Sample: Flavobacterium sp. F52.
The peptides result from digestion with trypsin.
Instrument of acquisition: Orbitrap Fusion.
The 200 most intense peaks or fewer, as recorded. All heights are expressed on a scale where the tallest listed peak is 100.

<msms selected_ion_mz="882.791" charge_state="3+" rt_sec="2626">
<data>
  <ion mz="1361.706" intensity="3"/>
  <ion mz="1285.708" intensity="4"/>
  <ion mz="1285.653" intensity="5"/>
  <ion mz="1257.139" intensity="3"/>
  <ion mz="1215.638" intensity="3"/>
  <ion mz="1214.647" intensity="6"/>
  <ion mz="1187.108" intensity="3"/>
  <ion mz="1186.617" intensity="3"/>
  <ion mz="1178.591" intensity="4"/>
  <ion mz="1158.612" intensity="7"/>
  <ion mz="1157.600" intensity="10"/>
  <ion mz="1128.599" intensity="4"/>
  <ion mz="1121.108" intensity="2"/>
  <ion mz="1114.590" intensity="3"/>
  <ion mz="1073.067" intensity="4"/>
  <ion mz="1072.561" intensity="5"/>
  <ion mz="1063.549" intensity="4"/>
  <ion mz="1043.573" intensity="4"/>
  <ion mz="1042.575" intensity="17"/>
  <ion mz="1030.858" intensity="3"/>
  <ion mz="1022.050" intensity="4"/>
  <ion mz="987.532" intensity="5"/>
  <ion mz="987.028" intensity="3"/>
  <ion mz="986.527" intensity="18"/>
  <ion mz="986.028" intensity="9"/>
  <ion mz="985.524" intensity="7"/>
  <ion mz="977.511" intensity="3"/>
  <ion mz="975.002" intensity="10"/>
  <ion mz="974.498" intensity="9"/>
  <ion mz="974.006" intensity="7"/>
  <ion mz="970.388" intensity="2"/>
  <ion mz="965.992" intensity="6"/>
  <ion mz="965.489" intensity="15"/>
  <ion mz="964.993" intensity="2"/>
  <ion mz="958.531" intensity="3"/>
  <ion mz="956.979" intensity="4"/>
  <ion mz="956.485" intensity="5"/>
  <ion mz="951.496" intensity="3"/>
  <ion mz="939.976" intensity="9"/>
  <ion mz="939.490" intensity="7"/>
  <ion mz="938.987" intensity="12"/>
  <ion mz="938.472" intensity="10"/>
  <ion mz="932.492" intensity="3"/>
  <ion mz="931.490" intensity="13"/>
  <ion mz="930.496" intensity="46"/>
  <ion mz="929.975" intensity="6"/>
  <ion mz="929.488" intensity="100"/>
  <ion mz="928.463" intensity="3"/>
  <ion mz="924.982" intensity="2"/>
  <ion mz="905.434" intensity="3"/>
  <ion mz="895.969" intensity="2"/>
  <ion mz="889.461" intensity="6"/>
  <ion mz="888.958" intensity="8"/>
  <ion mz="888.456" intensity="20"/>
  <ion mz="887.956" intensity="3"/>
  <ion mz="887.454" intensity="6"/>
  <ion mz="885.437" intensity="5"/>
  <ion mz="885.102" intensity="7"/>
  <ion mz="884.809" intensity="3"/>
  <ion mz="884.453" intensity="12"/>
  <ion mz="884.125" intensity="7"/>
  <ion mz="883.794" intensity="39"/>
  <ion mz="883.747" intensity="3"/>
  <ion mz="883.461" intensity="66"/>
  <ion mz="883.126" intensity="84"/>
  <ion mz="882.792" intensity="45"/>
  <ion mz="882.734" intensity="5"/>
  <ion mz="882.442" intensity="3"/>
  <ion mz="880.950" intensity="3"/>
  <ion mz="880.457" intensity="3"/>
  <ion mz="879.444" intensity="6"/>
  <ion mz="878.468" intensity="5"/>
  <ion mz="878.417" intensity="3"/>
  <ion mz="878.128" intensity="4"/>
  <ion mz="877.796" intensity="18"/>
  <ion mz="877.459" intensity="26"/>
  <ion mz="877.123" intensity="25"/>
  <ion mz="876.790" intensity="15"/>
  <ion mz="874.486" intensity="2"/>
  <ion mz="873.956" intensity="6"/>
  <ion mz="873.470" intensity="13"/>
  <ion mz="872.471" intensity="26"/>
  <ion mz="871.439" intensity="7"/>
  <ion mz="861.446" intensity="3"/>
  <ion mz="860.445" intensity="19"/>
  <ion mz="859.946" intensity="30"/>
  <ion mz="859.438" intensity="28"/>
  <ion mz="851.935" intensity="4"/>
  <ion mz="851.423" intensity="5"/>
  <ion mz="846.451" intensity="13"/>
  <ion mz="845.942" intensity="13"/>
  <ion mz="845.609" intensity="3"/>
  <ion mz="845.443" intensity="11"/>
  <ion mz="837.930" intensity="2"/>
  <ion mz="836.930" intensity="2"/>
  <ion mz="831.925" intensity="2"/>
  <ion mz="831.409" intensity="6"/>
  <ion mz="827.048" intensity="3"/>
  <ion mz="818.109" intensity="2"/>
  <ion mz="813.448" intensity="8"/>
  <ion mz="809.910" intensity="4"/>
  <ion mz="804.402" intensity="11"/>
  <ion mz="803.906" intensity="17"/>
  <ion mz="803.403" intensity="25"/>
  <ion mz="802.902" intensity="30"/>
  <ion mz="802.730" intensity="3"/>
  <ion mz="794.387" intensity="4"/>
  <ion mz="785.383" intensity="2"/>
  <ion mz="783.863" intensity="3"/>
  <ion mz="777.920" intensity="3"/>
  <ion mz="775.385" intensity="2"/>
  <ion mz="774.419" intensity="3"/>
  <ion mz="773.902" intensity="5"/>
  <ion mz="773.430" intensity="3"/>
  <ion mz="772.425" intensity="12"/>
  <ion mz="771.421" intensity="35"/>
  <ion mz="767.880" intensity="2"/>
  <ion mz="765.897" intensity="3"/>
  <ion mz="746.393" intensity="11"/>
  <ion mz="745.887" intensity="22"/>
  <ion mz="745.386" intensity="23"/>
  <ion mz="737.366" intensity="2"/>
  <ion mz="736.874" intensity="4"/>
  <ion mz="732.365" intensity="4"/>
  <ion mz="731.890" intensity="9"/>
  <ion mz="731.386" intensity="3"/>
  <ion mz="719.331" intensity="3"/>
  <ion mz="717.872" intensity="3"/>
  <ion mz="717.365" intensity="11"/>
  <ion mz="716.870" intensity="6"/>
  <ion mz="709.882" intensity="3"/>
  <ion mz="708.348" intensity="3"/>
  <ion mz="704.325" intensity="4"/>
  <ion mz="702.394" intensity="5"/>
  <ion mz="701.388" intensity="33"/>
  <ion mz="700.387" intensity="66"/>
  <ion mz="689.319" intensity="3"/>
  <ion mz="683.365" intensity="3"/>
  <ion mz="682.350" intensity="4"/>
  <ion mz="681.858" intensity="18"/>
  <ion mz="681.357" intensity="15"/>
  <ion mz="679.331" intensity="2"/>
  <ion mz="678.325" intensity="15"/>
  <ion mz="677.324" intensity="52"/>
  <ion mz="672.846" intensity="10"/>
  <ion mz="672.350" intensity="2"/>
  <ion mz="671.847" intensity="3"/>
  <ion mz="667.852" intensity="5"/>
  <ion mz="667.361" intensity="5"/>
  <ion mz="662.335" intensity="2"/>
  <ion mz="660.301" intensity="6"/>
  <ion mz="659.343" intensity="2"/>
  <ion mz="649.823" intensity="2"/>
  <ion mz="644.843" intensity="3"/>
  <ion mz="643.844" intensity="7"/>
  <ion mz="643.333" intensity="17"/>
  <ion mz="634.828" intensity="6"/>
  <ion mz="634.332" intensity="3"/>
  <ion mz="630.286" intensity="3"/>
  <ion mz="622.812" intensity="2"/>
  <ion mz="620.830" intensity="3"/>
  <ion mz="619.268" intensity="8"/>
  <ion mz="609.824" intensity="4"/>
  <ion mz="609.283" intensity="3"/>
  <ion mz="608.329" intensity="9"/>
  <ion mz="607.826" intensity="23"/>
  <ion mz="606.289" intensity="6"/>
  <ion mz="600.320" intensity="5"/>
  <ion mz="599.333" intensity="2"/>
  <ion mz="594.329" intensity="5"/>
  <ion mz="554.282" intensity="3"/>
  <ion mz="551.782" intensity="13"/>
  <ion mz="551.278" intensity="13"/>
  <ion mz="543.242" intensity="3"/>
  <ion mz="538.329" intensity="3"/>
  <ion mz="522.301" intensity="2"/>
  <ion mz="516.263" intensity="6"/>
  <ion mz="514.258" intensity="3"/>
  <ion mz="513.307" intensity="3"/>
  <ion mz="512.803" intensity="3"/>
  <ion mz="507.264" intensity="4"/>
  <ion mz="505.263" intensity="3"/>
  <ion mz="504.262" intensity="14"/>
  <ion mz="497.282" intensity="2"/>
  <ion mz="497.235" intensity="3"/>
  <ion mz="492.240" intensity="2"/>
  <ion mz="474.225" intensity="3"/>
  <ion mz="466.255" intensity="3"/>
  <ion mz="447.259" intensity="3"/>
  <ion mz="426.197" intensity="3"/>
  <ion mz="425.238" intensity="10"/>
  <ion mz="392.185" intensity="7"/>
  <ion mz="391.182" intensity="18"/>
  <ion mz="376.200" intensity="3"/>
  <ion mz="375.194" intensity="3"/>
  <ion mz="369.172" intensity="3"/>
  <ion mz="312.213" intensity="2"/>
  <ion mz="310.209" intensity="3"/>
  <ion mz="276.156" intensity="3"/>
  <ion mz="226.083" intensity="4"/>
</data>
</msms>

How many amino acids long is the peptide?
24 residues in total.

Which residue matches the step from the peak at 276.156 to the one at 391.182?
Gap 115.026: aspartate (D), residue mass 115.027.

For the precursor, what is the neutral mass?
It is 2645.351 Da, since (m/z − 1.00728) × 3 gives that value.

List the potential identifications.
{"YKENAAPIVDLFQDLGTAPVIDEK": "99%"}

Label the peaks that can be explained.
276.156	y2
310.209	PIV internal
391.182	y3
392.185	y3 M+1
425.238	PIVD internal
504.262	y4
505.263	y4 M+1
551.278	b10(2+)
551.782	b10(2+) M+1
554.282	PVIDE internal
606.289	b5
607.826	b11(2+)
608.329	b11(2+) M+1
634.332	y12-18(2+)
634.828	y12-17(2+)
643.333	y12(2+)
660.301	b6-17
672.846	b12-17(2+)
677.324	b6
678.325	b6 M+1
679.331	b6 M+2
681.357	b12(2+)
681.858	b12(2+) M+1
683.365	y6-17
700.387	y6
701.388	y6 M+1
702.394	y6 M+2
708.348	y13-17(2+)
716.870	y13(2+)
736.874	b13-17(2+)
745.386	b13(2+)
745.887	b13(2+) M+1
746.393	b13(2+) M+2
771.421	y7
772.425	y7 M+1
773.430	y7 M+2
794.387	b14-17(2+)
802.902	b14(2+)
803.403	b14(2+) M+1
803.906	b14(2+) M+2
804.402	b14(2+) M+3
859.438	b15(2+)
859.946	b15(2+) M+1
860.445	b15(2+) M+2
871.439	y16-18(2+)
872.471	y8
873.470	y8 M+1
876.790	prec-18(3+)
877.123	prec-18(3+) M+1
877.459	prec-18(3+) M+2
877.796	prec-18(3+) M+3
879.444	b16-17(2+)
882.792	prec(3+)
883.126	prec(3+) M+1
883.461	prec(3+) M+2
883.794	prec(3+) M+3
887.454	b8
929.488	y9
929.975	b17-17(2+)
930.496	y9 M+1
938.472	b17(2+)
958.531	a9
964.993	b18-18(2+)
965.489	b18-17(2+)
965.992	b18-17(2+) M+1
974.006	b18(2+)
985.524	y18(2+)
986.028	y18(2+) M+1
986.527	b9
987.532	b9 M+1
1042.575	y10
1043.573	y10 M+1
1063.549	b20-17(2+)
1128.599	b21(2+)
1157.600	y11
1158.612	y11 M+1
1214.647	b11
1285.653	y12
1361.706	b12

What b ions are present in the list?
b5, b6, b8, b9, b10, b11, b12, b13, b14, b15, b17, b18 and b21.